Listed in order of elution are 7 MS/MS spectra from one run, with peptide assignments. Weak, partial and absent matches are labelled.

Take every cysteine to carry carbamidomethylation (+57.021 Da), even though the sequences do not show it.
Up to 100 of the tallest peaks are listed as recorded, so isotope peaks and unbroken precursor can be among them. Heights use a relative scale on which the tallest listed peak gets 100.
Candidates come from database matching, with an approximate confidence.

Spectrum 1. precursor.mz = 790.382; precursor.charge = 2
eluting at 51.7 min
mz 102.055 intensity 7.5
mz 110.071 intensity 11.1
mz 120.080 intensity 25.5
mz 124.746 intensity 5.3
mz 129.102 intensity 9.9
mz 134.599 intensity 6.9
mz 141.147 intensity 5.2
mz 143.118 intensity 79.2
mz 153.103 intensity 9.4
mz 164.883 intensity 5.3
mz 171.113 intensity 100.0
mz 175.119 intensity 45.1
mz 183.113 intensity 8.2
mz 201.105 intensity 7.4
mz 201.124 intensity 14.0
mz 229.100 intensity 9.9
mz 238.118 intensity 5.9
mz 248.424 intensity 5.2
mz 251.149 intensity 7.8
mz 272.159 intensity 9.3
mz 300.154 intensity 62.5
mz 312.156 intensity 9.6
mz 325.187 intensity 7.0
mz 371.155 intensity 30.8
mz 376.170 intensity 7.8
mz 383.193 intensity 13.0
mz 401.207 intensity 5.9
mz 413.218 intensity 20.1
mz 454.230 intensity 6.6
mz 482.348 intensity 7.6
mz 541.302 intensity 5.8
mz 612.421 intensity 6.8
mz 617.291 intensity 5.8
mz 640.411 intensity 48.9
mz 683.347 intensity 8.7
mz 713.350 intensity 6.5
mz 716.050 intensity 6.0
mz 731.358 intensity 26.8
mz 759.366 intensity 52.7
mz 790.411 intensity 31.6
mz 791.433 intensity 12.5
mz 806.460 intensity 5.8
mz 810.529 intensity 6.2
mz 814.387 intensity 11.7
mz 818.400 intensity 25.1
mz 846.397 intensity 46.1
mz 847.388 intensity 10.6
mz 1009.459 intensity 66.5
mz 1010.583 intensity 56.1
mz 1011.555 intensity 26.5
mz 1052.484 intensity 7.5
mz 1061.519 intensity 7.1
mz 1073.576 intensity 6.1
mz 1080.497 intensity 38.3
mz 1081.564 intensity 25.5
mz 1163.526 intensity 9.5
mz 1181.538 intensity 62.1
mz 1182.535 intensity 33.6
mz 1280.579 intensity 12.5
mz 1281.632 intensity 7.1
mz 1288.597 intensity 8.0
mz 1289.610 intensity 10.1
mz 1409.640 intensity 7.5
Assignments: y1 +R 175.119 | y7 759.366 | y8 +S 846.397 | y9 +Y 1009.459 | y10 +A 1080.497 | y11 +T 1181.538 | b2 +GL 171.113 | b3 +E 300.154 | y11-H2O 1163.526 | b2-H2O 153.103 | a2 143.118 | a3 272.159 | internal VT-H2O 183.113 | internal VT 201.124 | immonium E 102.055 | y11+i 1182.535
Top hit: GLEVTAYSPLGSS[+27.9949]DR (0.40); GLEVTAYSPLGS[+27.9949]SDR (0.40); GLEVTAYS[+27.9949]PLGSSDR (0.05); another sequence or form (0.15)
The peaks do not settle the modification site.

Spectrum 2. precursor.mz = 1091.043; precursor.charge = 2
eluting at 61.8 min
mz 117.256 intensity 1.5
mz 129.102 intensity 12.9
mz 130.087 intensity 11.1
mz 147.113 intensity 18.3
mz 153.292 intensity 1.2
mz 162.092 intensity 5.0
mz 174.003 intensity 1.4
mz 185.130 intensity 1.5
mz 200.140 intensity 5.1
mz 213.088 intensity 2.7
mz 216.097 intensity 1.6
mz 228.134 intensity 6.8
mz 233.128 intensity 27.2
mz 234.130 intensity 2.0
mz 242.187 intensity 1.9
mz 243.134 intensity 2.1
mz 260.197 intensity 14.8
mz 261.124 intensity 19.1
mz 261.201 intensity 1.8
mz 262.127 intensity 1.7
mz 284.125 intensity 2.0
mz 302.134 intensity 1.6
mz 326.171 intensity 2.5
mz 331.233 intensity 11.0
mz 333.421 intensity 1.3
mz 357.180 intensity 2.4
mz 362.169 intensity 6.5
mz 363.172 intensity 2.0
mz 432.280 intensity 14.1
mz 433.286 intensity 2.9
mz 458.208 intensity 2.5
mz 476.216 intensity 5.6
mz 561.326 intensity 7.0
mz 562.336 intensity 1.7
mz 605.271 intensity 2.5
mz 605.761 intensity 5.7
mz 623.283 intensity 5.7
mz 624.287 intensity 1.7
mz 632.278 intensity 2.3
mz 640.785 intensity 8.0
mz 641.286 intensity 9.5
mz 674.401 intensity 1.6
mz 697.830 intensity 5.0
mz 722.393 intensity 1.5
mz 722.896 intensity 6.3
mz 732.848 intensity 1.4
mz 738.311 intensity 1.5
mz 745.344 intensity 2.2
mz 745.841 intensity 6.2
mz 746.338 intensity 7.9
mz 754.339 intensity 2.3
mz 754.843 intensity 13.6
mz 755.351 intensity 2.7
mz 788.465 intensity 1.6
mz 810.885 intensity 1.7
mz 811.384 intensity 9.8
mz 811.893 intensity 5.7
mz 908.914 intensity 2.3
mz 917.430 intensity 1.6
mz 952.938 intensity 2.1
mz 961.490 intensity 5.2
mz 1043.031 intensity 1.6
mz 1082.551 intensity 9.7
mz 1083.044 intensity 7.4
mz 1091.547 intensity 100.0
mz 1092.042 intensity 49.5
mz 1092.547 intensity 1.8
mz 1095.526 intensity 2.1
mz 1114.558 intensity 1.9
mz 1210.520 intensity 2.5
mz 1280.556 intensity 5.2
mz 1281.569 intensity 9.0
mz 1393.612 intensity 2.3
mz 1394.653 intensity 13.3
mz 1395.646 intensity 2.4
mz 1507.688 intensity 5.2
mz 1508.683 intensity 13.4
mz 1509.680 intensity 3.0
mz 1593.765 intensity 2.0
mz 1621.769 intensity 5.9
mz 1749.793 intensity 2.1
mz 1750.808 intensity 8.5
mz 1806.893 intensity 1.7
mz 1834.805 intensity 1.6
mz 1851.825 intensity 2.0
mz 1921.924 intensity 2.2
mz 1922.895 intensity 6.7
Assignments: y1 +K 147.113 | y2 +I 260.197 | y3 +A 331.233 | y4 +T 432.280 | y5 +E 561.326 | y6 +I 674.401 | y7 +N 788.465 | y13^2 722.393 | b2 +[+26.0157]-AY 261.124 | b3 +T 362.169 | b4 +N 476.216 | b5 +F 623.283 | b6 +D 738.311 | b10^2 605.271 | b11 +A 1280.556 | b11^2 640.785 | b12 +L 1393.612 | b13 +N 1507.688 | b13^2 754.339 | b14^2 +I 810.885 | b15 +E 1749.793 | b17 +TA 1921.924 | y1-H2O 129.102 | y1-NH3 130.087 | y2-H2O 242.187 | b4-H2O 458.208 | b11-NH3^2 632.278 | b13-H2O^2 745.344 | b13-NH3^2 745.841 | b16-NH3^2 917.430 | b17-NH3^2 952.938 | a2 233.128 | prec-NH3^2 1082.551 | internal AL 185.130 | internal LN-CO 200.140 | internal TN 216.097 | internal LN 228.134 | internal IE 243.134 | internal ETA-H2O 284.125 | internal ETA 302.134 | internal NIE 357.180 | a2+i 234.130 | y2+i 261.201 | b2+i 262.127 | b3+i 363.172 | y4+i 433.286 | b5+i 624.287 | b11^2+i 641.286 | b13-NH3^2+i 746.338 | prec-NH3^2+i 1083.044
Top hit: [+26.0157]-AYTNFDAERDALNIETAIK (0.90)
Modifications: an acetaldehyde adduct on the N-terminus | Calculated monoisotopic mass: 2180.0750 Da | Bonds covered: 14 of 18 | Residues whose order the peaks leave open: A1-Y2, A7-D10

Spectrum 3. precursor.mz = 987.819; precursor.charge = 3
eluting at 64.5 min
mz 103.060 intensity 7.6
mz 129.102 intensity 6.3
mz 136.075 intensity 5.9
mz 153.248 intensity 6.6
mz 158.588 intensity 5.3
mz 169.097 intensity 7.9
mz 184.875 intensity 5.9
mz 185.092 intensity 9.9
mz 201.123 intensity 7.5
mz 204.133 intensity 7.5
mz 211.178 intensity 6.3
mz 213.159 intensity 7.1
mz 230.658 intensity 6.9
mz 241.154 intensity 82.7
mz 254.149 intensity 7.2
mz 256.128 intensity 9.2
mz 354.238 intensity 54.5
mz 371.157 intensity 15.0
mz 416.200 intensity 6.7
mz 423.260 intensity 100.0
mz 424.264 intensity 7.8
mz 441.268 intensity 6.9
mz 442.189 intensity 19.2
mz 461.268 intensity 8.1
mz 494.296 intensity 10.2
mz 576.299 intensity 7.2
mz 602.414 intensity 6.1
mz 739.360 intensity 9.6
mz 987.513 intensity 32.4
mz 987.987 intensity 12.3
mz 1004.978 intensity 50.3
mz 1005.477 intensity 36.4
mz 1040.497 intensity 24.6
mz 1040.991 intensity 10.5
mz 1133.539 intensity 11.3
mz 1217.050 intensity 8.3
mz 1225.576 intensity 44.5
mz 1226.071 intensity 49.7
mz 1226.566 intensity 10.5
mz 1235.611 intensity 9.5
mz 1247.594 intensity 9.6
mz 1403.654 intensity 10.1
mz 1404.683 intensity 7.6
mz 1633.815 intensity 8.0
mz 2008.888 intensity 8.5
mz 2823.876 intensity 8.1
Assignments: y4 461.268 | y5 +D 576.299 | y6 +Y 739.360 | y9 +HEK 1133.539 | y10 +N 1247.594 | y14 1633.815 | y17^2 +PMF 1004.978 | y18^2 +A 1040.497 | y22^2 1225.576 | b2 +[+27.9949]-VI 241.154 | b3 +I 354.238 | b4 +S 441.268 | y1-H2O 129.102 | y22-NH3^2 1217.050 | b4-H2O 423.260 | b5-H2O 494.296 | a2 213.159 | internal AP 169.097 | internal PS 185.092 | internal IS 201.123 | internal SAP 256.128 | internal PSAD 371.157 | internal PSADA 442.189 | immonium Y 136.075 | b4-H2O+i 424.264 | y17^2+i 1005.477 | y18^2+i 1040.991 | y22^2+i 1226.071 | y22^2+2i 1226.566
Top hit: [+27.9949]-VIISAPSADAPMFVMGVNHEKYDNSLK (0.40); another sequence or form (0.60)

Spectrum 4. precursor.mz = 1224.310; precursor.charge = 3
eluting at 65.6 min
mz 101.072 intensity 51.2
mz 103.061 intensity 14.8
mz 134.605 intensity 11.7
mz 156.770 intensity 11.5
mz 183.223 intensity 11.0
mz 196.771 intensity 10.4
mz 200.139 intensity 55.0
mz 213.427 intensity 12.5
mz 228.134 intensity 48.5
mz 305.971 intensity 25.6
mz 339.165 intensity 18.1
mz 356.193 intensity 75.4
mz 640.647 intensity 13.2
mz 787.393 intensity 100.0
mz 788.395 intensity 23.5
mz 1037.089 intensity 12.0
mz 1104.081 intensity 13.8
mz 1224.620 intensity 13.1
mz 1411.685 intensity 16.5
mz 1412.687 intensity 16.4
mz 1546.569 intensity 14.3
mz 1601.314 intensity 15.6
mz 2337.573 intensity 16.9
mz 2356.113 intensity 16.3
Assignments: y7 787.393 | y13 1411.685 | b2 +NL 228.134 | b3 +Q 356.193 | b3-NH3 339.165 | a2 200.139 | immonium Q 101.072 | y7+i 788.395 | y13+i 1412.687
Top hit: NLQLDYVDLYLIHFPVSVKPGEEVIPKDENGK as its M+2 isotope (0.55); another sequence or form (0.45)

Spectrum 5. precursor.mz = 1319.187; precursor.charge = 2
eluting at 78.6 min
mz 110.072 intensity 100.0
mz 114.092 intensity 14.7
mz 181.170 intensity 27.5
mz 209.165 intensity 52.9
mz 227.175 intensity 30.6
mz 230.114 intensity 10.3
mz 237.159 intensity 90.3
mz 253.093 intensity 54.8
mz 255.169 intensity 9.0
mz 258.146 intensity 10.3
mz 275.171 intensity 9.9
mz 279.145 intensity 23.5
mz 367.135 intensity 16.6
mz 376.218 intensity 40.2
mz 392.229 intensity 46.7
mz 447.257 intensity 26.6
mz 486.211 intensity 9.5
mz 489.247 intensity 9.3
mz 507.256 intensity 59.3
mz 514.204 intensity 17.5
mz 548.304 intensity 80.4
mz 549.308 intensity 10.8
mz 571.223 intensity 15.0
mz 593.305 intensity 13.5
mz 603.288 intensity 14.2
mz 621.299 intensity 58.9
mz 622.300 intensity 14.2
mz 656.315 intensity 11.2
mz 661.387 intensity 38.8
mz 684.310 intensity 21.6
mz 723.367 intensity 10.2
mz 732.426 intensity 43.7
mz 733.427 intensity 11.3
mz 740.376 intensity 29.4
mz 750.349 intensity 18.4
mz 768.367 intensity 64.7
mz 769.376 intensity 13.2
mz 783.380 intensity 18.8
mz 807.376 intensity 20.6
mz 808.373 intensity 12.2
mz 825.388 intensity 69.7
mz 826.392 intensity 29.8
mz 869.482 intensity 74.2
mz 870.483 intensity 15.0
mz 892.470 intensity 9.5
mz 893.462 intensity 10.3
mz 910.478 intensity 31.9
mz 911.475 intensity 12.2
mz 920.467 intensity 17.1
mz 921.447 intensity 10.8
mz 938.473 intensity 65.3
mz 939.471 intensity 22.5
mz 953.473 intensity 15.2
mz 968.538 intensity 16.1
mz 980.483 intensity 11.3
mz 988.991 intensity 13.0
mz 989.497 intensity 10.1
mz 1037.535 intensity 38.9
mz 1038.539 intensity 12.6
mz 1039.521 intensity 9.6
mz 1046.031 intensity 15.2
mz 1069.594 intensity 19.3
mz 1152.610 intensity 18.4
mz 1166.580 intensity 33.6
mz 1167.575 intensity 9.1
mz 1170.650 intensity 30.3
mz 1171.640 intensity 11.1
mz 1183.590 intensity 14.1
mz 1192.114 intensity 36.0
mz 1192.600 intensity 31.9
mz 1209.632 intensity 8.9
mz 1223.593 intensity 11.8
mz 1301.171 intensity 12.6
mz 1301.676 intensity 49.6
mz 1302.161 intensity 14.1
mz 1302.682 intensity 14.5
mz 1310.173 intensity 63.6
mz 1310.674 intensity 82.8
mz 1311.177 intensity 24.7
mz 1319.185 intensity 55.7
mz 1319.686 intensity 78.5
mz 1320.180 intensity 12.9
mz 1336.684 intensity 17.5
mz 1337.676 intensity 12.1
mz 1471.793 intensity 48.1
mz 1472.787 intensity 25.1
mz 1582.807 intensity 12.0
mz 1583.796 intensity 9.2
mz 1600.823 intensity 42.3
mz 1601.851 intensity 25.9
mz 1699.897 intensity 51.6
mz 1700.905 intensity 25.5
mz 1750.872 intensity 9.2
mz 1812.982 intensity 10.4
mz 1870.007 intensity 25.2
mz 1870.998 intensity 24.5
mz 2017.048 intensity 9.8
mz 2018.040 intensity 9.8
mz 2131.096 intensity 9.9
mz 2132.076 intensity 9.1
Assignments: y2 +QK 275.171 | y3 +T 376.218 | y4 +A 447.257 | y5 +T 548.304 | y6 +I 661.387 | y7 +A 732.426 | y8 +H 869.482 | y9 +V 968.538 | y10 +T 1069.594 | y11 +T 1170.650 | y12 +M 1301.676 | y14 +GL 1471.793 | y15 +E 1600.823 | y16 +V 1699.897 | y17 +I 1812.982 | y18 +G 1870.007 | y19 +F 2017.048 | y20 +N 2131.096 | y22^2 +HD 1192.114 | b2 +[+42.0106]-VI 255.169 | b3 +H 392.229 | b4 +D 507.256 | b5 +N 621.299 | b6 +F 768.367 | b7 +G 825.388 | b8 +I 938.473 | b9 +V 1037.535 | b10 +E 1166.580 | b11 +G 1223.593 | b12 +L 1336.684 | b17^2 953.473 | b18^2 +A 988.991 | y2-NH3 258.146 | y15-H2O 1582.807 | y22-NH3^2 1183.590 | b2-H2O 237.159 | b4-H2O 489.247 | b5-H2O 603.288 | b6-H2O 750.349 | b7-H2O 807.376 | b8-H2O 920.467 | b8-NH3 921.447 | b16-H2O 1750.872 | b18-NH3^2 980.483 | a1 114.092 | a2 227.175 | a5 593.305 | a8 910.478 | prec-H2O^2 1310.173 | prec^2 1319.185 | internal TQ 230.114 | internal HD 253.093 | internal HDN 367.135 | internal HDNF 514.204 | immonium H 110.072 | y5+i 549.308 | b5+i 622.300 | y7+i 733.427 | b6+i 769.376 | b7-H2O+i 808.373 | b7+i 826.392 | y8+i 870.483 | a8+i 911.475 | b8+i 939.471 | b18^2+i 989.497 | b9+i 1038.539 | b10+i 1167.575 | y12+i 1302.682 | prec-H2O^2+i 1310.674 | prec-H2O^2+2i 1311.177 | prec^2+i 1319.686 | prec^2+2i 1320.180 | b12+i 1337.676 | y14+i 1472.787 | y16+i 1700.905 | y18+i 1870.998 | y19+i 2018.040
Top hit: [+42.0106]-VIHDNFGIVEGLMTTVHAITATQK (0.90)
Modifications: acetylation on the N-terminus | Calculated monoisotopic mass: 2636.3632 Da | Bonds covered: 21 of 23 | Residues whose order the peaks leave open: V1-I2, Q23-K24

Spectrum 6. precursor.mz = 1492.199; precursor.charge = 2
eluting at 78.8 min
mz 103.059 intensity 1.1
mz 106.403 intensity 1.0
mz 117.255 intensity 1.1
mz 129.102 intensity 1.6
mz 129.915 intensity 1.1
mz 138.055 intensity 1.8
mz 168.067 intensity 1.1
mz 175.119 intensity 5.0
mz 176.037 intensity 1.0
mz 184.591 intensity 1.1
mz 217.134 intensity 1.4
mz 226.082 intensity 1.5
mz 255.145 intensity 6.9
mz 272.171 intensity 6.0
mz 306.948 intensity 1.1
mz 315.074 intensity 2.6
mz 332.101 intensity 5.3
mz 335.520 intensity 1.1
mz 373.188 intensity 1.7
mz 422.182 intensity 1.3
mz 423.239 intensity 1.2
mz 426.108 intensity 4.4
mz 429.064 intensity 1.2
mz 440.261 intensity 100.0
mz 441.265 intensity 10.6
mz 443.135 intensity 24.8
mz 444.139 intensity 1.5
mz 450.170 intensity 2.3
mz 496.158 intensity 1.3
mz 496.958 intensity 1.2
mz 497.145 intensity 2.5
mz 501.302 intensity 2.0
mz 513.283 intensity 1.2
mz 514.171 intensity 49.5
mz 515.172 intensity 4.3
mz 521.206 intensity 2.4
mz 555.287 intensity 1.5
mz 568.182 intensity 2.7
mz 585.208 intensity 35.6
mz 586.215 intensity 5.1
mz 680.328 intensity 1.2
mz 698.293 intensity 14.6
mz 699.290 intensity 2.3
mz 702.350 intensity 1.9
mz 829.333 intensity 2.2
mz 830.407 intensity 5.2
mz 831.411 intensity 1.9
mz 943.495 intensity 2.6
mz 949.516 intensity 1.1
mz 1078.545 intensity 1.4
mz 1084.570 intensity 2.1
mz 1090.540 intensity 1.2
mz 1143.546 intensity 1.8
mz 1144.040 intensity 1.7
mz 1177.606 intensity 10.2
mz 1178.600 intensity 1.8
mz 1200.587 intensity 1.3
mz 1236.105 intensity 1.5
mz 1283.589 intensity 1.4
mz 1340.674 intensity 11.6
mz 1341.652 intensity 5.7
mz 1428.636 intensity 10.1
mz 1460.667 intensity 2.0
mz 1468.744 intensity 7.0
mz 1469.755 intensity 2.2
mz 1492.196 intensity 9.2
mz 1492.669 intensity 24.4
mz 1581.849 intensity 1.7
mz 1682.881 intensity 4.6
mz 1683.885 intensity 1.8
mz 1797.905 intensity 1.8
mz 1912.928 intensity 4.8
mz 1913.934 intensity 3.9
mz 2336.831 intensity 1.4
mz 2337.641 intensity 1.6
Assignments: y1 +R 175.119 | y2 +P 272.171 | y4 +PA 440.261 | y5 +D 555.287 | y6 +F 702.350 | y7 +Q 830.407 | y8 +L 943.495 | y10 +SF 1177.606 | y11 +Y 1340.674 | y12 +K 1468.744 | y13 +L 1581.849 | y14 +T 1682.881 | y15 +D 1797.905 | y16 +D 1912.928 | y19^2 +MEL 1143.546 | b3 +CGN 332.101 | b4 +Q[-17.0265] 443.135 | b5 +A 514.171 | b6 +A 585.208 | b7 +I 698.293 | b8 +M 829.333 | y2-NH3 255.145 | y4-NH3 423.239 | b3-NH3 315.074 | b4-NH3 426.108 | b5-H2O 496.158 | b5-NH3 497.145 | b6-NH3 568.182 | prec^2 1492.196 | internal NQ[-17.0265] 226.082 | y4+i 441.265 | b4+i 444.139 | b5+i 515.172 | b6+i 586.215 | b7+i 699.290 | y7+i 831.411 | y19^2+i 1144.040 | y10+i 1178.600 | y12+i 1469.755 | y14+i 1683.885 | y16+i 1913.934
Top hit: CGNQ[-17.0265]AAIMELDDTLKYSFLQFDPAPR (0.55); CGN[-17.0265]QAAIMELDDTLKYSFLQFDPAPR (0.20); another sequence or form (0.25)
The peaks do not settle the modification site.

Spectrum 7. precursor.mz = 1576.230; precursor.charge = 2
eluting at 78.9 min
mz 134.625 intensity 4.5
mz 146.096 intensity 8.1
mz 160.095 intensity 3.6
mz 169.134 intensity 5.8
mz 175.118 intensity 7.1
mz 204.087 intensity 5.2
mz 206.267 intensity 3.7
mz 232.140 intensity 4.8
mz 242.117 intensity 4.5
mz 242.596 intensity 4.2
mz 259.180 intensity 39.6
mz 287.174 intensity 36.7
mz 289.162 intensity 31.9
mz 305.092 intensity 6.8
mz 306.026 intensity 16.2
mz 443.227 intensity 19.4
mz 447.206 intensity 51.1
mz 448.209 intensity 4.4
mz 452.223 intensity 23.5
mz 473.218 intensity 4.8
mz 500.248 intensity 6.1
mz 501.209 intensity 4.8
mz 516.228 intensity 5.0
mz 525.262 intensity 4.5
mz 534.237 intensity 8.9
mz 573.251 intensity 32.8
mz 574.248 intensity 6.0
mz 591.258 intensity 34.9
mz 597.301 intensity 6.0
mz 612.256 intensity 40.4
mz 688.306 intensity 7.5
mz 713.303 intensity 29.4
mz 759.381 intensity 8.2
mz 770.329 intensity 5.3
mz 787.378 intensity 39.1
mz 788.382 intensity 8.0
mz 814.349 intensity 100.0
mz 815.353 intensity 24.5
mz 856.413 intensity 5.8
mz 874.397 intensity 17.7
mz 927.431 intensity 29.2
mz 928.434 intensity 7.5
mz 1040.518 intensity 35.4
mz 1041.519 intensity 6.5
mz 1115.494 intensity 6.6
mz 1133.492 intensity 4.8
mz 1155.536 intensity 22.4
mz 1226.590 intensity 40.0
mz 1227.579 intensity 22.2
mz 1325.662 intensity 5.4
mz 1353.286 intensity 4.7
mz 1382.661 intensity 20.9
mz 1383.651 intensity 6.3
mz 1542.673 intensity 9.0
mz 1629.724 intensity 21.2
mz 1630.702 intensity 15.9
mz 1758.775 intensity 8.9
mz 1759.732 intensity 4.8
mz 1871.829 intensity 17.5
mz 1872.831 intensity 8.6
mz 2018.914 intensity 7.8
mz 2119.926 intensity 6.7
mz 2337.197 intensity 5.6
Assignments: y1 +R 175.118 | y2 +G 232.140 | y3 +G 289.162 | y4 +Y 452.223 | y5 +C 612.256 | y6 +T 713.303 | y7 +T 814.349 | y8 +I 927.431 | y9 +L 1040.518 | y10 +D 1155.536 | y11 +A 1226.590 | y12 +V 1325.662 | y13 +G 1382.661 | y14 +C 1542.673 | y15 +S 1629.724 | y16 +E 1758.775 | y17 +L 1871.829 | y18 +F 2018.914 | b2 +[+26.0157]-LF 287.174 | b3 +C 447.206 | b4 +S 534.237 | b5 +G 591.258 | b6 +P 688.306 | b7 +V 787.378 | b8 +S 874.397 | b4-H2O 516.228 | b5-H2O 573.251 | b8-H2O 856.413 | a2 259.180 | a7 759.381 | internal CSG 305.092 | b3+i 448.209 | b7+i 788.382 | y7+i 815.353 | y8+i 928.434 | y9+i 1041.519 | y17+i 1872.831
Top hit: [+26.0157]-LFCSGPVSSATFLESCGVADLITTCYGGR (0.90)
Modifications: an acetaldehyde adduct on the N-terminus | Calculated monoisotopic mass: 3150.4460 Da | Bonds covered: 25 of 28 | Residues whose order the peaks leave open: L1-F2, S9-T11

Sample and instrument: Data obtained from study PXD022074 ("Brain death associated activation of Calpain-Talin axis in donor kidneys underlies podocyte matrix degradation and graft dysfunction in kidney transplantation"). Species: Homo sapiens. The sample: run type: fraction series; material: kidney cortex biopsy, pooled; fraction: gel slice 16. Protease used: trypsin. Mass spectrometer: Q Exactive HF.